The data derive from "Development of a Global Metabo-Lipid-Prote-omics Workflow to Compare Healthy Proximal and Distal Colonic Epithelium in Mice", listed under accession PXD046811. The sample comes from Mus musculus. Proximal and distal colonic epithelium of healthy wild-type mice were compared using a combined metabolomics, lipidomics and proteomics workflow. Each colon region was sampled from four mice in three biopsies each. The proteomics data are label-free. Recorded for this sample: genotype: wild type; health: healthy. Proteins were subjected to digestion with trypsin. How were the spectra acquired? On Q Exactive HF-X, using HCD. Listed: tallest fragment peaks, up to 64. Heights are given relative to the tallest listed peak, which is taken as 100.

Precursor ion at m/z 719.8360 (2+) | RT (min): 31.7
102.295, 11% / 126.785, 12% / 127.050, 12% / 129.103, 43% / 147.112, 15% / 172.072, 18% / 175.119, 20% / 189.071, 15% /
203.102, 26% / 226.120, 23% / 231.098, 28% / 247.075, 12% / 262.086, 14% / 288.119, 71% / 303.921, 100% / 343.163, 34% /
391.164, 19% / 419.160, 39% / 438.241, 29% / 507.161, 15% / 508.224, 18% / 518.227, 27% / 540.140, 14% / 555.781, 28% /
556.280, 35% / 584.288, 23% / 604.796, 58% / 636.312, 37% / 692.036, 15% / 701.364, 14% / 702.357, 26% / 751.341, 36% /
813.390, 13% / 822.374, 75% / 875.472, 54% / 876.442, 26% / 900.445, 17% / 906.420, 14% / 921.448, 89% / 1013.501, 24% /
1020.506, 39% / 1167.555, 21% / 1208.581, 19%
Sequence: TEGMVVADKNC[Carbamidomethyl]SK (prob. 99%)
Theoretical neutral mass: 1437.6592 Da; Precursor error: -1.2 ppm; Explained intensity: 51%; Bonds covered: 9 of 12; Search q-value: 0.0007; Protein: Proteasome subunit beta type-7 (Psmb7, P70195); Position in protein: 64-76; Order taken from the database: T1-E2, N10-S12
Peak identities: 921.448 y8, 822.374 y7, 288.119 b3, 604.796 y11(2+), 129.103 y1-H2O, 419.160 b4, 1020.506 y9, 636.312 y5, 751.341 y6, 231.098 b2, 518.227 b5, 203.102 a2, 391.164 a4, 1208.581 y11, 508.224 y4, 189.071 internal GM, 147.112 y1